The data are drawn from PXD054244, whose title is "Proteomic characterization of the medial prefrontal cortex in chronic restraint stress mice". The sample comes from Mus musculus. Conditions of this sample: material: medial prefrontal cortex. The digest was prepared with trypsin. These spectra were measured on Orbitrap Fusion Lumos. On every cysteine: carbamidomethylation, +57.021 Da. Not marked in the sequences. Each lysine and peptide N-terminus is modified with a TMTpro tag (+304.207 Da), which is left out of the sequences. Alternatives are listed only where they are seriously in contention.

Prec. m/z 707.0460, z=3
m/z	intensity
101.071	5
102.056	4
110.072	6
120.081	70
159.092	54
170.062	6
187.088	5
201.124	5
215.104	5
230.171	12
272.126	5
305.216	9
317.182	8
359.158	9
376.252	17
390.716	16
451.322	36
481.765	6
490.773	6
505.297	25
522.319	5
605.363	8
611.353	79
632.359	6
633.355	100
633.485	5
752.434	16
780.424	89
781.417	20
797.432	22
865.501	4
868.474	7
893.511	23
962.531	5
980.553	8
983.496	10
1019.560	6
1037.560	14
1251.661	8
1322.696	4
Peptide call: AEQFLSGVDAWCK
Assignment confidence: 0.99
Next best: nothing close
Mods: only the fixed ones; Formula: C83[13C]14H149N19[15N]4O27S; Backbone bonds with an ion: 11 of 12; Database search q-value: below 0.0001; Protein match: Kalirin (Kalrn, A2CG49); Protein positions: 406-418; Protein's organism: Mus musculus; Neutral mass: 2118.116 Da
Peak assignments:
- b3, 633.36
- b4, 780.42
- y2, 611.35
- immonium F, 120.08
- immonium W, 159.09
- y1, 451.32
- b2, 505.30
- b5, 893.51
- y3, 797.43
- b1, 376.25
- a4, 752.43
- b7, 1037.56
- y5, 983.50
- tag ion, 305.22
- internal SGVD, 359.16
- a3, 605.36
- b9, 1251.66
- y4, 868.47
- b7-H2O, 1019.56
- b6-H2O, 962.53
- internal GVD, 272.13
- internal LS, 201.12
- immonium Q, 101.07
- internal VD, 215.10
- b10, 1322.70
- immonium E, 102.06